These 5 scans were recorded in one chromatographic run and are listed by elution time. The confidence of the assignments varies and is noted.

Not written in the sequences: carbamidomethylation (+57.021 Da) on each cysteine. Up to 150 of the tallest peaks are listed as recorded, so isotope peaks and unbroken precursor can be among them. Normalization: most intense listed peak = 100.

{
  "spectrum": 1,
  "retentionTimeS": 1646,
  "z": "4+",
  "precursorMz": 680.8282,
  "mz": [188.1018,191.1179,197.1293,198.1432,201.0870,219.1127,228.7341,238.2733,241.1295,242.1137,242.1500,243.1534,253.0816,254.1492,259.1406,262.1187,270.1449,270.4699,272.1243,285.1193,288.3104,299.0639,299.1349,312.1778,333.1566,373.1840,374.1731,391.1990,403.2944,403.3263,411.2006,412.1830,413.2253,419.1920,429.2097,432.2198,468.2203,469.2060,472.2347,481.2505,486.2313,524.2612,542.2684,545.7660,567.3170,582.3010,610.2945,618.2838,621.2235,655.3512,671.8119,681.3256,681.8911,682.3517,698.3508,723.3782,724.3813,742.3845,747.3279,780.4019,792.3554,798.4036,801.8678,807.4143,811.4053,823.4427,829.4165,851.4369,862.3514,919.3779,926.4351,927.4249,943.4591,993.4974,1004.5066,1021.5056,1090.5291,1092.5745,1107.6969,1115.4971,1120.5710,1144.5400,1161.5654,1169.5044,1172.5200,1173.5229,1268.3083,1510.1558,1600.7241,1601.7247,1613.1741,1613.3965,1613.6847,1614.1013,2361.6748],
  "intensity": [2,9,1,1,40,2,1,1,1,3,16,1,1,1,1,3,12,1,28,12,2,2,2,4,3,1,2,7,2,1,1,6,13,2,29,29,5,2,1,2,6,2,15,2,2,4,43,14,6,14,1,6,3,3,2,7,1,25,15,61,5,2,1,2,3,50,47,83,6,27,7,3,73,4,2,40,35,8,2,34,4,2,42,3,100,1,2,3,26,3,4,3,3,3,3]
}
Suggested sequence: RGPP[Oxidation]GEIGAP[Oxidation]GVP[Oxidation]GNKGP[Oxidation]VGDEGEP[Oxidation]GSR
Match confidence: 0.35
Fragment matches: b5^2 (241.1295); GAP[Oxidation] internal (242.1137); IGA internal (242.1500); IGA internal+i (243.1534); P[Oxidation]GV internal (270.1449); VGD internal (272.1243); P[Oxidation]GN internal (285.1193); GAP[Oxidation]G internal (299.1349); y4 (432.2198); b5 (481.2505); a6 (582.3010); b6 (610.2945); y6 (618.2838); b7 (723.3782); b7+i (724.3813); y7 (747.3279); b8 (780.4019); y16-NH3^2 (792.3554); a9 (823.4427); b9 (851.4369); y8 (862.3514); y9 (919.3779); y19-H2O^2 (926.4351); b11 (1021.5056); a12 (1092.5745); b12 (1120.5710); y16 (1600.7241); y16+i (1601.7247)

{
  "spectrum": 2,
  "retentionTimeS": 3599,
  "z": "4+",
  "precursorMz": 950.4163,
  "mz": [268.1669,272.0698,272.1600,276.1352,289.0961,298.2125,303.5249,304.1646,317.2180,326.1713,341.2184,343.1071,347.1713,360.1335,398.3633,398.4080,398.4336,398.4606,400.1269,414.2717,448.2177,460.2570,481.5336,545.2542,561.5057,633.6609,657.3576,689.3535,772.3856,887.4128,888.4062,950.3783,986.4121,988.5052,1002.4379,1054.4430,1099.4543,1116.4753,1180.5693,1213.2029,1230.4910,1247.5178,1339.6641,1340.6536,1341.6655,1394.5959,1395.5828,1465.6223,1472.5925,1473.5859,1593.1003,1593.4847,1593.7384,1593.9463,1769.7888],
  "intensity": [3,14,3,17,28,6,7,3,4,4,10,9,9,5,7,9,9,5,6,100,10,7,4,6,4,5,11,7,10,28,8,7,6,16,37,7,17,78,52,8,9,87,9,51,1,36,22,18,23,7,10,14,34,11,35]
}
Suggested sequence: IAISSDAYTFRDDNAEFQCQAFMNDDDNEPVAK selected as M+1
Match confidence: 0.90
Mods: only the fixed ones
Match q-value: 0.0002
Fragment matches: PVA internal (268.1669); y5^2 (272.1600); FQ internal (276.1352); QC internal (289.0961); b3 (298.2125); y3 (317.2180); EPV internal (326.1713); QAF internal (347.1713); CQA internal (360.1335); y4 (414.2717); y6 (657.3576); y7 (772.3856); y8 (887.4128); y9 (1002.4379); y10-NH3 (1099.4543); y10 (1116.4753); y11-NH3 (1230.4910); y11 (1247.5178); b12 (1340.6536); b12+i (1341.6655); y12 (1394.5959); y13 (1465.6223); b16 (1769.7888)

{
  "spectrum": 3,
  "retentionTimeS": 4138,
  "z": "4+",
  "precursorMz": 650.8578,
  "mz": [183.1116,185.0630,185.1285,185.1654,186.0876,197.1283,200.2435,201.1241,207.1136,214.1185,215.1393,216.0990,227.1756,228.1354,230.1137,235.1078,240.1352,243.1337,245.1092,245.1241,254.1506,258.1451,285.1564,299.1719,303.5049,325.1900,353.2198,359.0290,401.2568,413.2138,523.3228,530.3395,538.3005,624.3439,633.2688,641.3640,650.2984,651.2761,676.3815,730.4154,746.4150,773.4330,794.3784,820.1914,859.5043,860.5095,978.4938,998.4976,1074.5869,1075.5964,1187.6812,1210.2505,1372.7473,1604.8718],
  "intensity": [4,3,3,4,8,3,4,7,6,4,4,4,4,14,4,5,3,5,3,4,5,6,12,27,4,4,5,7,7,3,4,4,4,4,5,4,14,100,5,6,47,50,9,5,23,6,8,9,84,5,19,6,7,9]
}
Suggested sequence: INALTGATESGLVNAISQISEVQKR selected as M+1
Match confidence: 0.90
Mods: none
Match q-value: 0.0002
Protein's organism: Schistosoma mansoni
Fragment matches: IS-H2O internal (183.1116); AL internal (185.1285); NA internal (186.0876); LT-H2O internal (197.1283); IS internal (201.1241); VN internal (214.1185); LT internal (215.1393); SQ internal (216.0990); b2 (228.1354); TGA internal (230.1137); SGL-H2O internal (240.1352); SGL internal (258.1451); VNA internal (285.1564); b3 (299.1719); y4 (530.3395); b7-NH3 (624.3439); b7 (641.3640); y6 (746.4150); y7 (859.5043); y7+i (860.5095); b11-NH3 (998.4976); y9 (1074.5869); y9+i (1075.5964); y10 (1187.6812); y12 (1372.7473)

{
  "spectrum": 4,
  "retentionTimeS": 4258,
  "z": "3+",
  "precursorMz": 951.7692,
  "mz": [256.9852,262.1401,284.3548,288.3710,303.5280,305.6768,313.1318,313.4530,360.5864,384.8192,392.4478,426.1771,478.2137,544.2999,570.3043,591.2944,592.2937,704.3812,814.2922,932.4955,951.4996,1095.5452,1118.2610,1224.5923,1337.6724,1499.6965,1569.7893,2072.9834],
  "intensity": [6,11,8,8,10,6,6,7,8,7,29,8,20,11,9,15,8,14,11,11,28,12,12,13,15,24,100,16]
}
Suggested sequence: ETPNNSNN[Deamidated]SFHSWLEYDILLSEDK
Match confidence: 0.20
Competing matches: ETPNNSN[Deamidated]NSFHSWLEYDILLSEDK (prob. 0.20); ETPN[Deamidated]NSNNSFHSWLEYDILLSEDK (prob. 0.20); ETPNN[Deamidated]SNNSFHSWLEYDILLSEDK (prob. 0.20)
Fragment matches for the first candidate: y2 (262.1401); y4 (478.2137); y5 (591.2944); y5+i (592.2937); y6 (704.3812); y8 (932.4955); y9 (1095.5452); y10 (1224.5923); y11 (1337.6724)

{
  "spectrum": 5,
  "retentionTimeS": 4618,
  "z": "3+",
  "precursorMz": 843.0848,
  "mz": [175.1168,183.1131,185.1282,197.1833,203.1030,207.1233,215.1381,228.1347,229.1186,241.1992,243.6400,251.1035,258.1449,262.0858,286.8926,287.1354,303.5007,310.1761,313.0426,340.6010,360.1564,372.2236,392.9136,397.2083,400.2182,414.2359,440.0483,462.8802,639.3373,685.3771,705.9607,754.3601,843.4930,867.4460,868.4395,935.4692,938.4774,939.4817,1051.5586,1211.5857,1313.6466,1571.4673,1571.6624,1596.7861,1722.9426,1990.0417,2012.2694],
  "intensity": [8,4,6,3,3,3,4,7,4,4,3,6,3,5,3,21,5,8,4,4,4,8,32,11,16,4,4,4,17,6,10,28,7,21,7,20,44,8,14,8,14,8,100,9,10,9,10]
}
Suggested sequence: TANIIATEDEGVTCLALDLESYK selected as M+1
Match confidence: 0.99
Mods: only the fixed ones
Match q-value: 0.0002
Protein's organism: Schistosoma mansoni
Fragment matches: GVT internal (258.1449); b3 (287.1354); y2 (310.1761); a4 (372.2236); y3 (397.2083); b4 (400.2182); y5 (639.3373); b7 (685.3771); y6 (754.3601); y7 (867.4460); y8 (938.4774); y8+i (939.4817); y9 (1051.5586); y10 (1211.5857)

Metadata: Species of origin: Schistosoma mansoni. The peptides result from digestion with trypsin.